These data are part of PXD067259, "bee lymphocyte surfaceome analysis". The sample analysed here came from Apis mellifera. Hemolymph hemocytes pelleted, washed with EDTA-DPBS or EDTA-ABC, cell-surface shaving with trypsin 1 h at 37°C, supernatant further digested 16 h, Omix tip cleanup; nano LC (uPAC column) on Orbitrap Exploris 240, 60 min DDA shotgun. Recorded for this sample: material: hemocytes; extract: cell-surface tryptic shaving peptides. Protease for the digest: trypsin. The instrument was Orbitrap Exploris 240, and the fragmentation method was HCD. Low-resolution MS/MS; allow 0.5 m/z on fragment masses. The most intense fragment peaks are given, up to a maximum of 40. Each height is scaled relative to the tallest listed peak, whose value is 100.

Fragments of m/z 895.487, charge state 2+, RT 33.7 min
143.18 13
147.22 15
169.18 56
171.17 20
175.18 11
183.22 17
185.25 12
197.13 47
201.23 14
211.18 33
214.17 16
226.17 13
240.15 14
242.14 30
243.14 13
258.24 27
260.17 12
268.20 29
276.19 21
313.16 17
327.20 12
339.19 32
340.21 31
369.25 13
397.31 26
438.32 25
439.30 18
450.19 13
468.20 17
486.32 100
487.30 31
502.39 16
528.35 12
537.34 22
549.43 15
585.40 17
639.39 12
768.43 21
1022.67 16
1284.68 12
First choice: PVAENQEPLQVVPLEK [secure, 99%]
Elemental formula: C80H132N20O26 | Theoretical neutral mass: 1788.9622 Da | Share of listed intensity explained: 50% | Bond coverage: 9 of 15 | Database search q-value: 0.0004 | Peptide ends: one end was not made by the enzyme
Peak identities:
143.18 13 ?
147.22 15 y1
169.18 56 a2
171.17 20 ?
175.18 11 ?
183.22 17 ?
185.25 12 ?
197.13 47 b2
201.23 14 ?
211.18 33 ?
214.17 16 ?
226.17 13 ?
240.15 14 a3
242.14 30 ?
243.14 13 ?
258.24 27 y2-H2O
260.17 12 ?
268.20 29 b3
276.19 21 y2
313.16 17 ?
327.20 12 ?
339.19 32 ?
340.21 31 ?
369.25 13 a4
397.31 26 b4
438.32 25 ?
439.30 18 ?
450.19 13 ?
468.20 17 ?
486.32 100 y4
487.30 31 y4 isotope
502.39 16 ?
528.35 12 ?
537.34 22 ?
549.43 15 ?
585.40 17 y5
639.39 12 b6
768.43 21 b7
1022.67 16 y9
1284.68 12 ?